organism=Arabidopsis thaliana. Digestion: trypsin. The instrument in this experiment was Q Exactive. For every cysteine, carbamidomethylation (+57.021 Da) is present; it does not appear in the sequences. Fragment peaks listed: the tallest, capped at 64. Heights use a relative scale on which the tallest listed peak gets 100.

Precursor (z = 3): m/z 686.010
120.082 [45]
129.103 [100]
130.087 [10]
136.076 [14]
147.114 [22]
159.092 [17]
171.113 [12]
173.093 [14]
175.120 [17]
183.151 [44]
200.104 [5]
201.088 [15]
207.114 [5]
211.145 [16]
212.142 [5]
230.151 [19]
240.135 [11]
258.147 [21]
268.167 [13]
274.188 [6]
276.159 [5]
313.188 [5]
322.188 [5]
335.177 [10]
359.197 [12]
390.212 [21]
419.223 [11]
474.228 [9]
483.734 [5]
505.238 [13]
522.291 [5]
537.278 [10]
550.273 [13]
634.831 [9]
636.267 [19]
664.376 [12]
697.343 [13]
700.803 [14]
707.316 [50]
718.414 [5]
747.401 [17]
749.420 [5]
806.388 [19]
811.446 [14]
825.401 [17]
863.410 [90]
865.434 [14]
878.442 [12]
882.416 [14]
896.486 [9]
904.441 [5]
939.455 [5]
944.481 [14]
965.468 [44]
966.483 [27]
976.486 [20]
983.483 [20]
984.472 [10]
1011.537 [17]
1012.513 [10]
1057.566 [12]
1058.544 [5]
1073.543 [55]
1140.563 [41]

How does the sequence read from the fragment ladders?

The neutral mass calculated from the precursor m/z 686.010 and charge 3+ is 2055.008 Da.

The y-ion series, read from the C-terminus, with a start of 19.018 (water plus a proton):
y1 175.120: +156.102 = R
y3 390.212: +215.092 = a gap, perhaps N + T, or Q + S
y4 505.238: +115.026 = D
y5 636.267: +131.029 = M
y6 707.316: +71.049 = A
y7 806.388: +99.072 = V
y8 863.410: +57.022 = G
y9 976.486: +113.076 = L/I
y10 1073.543: +97.057 = P
Spacing between the final y ion and MH+: 982.47 = an unread stretch

b ladder (N-terminus first), start = proton (1.007):
b? 322.188: +321.181 = an unread stretch
b? 550.273: +228.085 = a gap, perhaps M + P, or N + N
b? 697.343: +147.070 = F
b? 825.401: +128.058 = Q
b? 882.416: +57.015 = G
b? 983.483: +101.067 = T

What the steps support is (321.181 Da)(228.085 Da)FQGTPLGVAMD(215.092 Da)R; they leave the rest open. L stands for leucine or isoleucine, which have the same mass.

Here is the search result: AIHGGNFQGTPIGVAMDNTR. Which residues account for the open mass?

Gap 321.181 -> AIH (321.180)
Gap 228.085 -> GGN (228.086)
Gap 215.092 -> NT (215.091)
The peptide's calculated mass is 2054.996 Da.

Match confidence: high
Peak assignments: 175.120 (y1), 390.212 (y3), 505.238 (y4), 636.267 (y5), 707.316 (y6), 806.388 (y7), 863.410 (y8), 976.486 (y9), 1073.543 (y10), 537.278 (y10(2+)), 322.188 (b3), 550.273 (b6), 697.343 (b7), 825.401 (b8), 882.416 (b9), 983.483 (b10), 984.472 (y19-NH3(2+)), 965.468 (b10-H2O), 483.734 (b10-NH3(2+)), 171.113 (IG internal), 183.151 (PI-CO internal), 211.145 (PI internal), 268.167 (PIG internal), 120.082 (F immonium)